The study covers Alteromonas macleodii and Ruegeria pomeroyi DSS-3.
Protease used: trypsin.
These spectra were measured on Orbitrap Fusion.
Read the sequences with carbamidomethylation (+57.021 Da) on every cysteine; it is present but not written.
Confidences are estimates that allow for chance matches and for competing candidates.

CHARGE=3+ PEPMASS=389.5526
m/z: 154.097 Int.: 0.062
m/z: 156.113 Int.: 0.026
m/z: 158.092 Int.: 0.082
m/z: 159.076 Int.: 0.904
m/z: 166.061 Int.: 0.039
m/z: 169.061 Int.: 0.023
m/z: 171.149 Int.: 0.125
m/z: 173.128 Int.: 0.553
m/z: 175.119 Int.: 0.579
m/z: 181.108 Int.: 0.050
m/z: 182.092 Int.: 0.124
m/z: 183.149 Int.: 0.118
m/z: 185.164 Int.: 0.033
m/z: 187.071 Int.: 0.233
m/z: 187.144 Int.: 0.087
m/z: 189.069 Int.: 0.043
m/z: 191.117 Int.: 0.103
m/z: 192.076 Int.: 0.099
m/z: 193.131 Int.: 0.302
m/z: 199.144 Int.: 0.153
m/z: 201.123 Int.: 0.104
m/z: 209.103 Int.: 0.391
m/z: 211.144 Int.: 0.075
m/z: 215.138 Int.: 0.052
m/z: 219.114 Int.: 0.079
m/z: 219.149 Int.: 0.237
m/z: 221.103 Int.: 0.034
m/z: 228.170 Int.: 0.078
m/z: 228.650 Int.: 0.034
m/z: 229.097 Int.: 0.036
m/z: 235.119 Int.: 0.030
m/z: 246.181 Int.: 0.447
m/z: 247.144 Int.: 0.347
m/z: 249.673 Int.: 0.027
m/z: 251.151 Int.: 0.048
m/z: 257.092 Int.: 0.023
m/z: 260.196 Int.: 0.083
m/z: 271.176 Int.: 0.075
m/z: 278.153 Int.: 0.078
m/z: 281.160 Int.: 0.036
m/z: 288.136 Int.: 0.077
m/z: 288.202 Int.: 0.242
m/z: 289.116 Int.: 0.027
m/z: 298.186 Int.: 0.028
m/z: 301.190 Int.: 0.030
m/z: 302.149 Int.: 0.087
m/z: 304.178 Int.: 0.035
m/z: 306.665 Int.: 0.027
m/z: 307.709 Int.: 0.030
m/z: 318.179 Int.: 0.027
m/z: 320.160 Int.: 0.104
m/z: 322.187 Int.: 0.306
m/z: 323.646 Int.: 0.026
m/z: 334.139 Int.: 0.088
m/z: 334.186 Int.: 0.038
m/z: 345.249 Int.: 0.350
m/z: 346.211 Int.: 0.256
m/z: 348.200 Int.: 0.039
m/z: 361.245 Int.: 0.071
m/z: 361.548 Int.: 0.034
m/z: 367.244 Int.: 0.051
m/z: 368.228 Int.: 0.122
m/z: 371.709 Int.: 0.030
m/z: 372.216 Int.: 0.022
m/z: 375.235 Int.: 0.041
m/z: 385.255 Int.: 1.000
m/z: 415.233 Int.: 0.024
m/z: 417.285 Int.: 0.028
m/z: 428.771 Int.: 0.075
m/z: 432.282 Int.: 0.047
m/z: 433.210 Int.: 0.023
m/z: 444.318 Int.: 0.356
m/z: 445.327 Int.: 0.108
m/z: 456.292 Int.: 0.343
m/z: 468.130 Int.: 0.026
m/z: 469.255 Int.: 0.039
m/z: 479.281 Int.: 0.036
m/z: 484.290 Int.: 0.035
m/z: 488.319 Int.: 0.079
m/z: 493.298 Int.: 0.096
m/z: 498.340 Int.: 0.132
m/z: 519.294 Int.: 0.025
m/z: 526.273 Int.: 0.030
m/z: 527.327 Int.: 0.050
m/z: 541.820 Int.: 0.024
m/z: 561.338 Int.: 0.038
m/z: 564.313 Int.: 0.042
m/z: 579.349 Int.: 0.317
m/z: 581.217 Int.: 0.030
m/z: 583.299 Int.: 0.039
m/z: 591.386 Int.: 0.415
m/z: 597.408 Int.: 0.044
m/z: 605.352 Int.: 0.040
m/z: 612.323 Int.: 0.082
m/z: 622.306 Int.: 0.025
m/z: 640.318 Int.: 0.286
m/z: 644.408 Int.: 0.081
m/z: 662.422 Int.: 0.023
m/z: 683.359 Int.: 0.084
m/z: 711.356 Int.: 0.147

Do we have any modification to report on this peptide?
No, nothing to report.

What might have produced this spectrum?
AHLFGGGAAPLR [99%]

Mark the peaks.
158.09	y1-17
175.12	y1
181.11	a2
193.13	y3(2+)
209.10	b2
228.65	y4(2+)
271.18	y2-17
288.20	y2
304.18	b3-18
318.18	int. LFG
322.19	b3
367.24	y3-18
368.23	y3-17
385.26	y3
456.29	y4
469.26	b4
526.27	b5
527.33	y5
583.30	b6
612.32	a7
622.31	b7-18
640.32	b7
683.36	a8
711.36	b8
Likely co-fragmented peptide: DAFVVVK (2+, m/z 389.23): b2 187.07, y2 246.18, b3 334.14, y3 345.25, b4 433.21, y4 444.32, y5 591.39, y6 662.42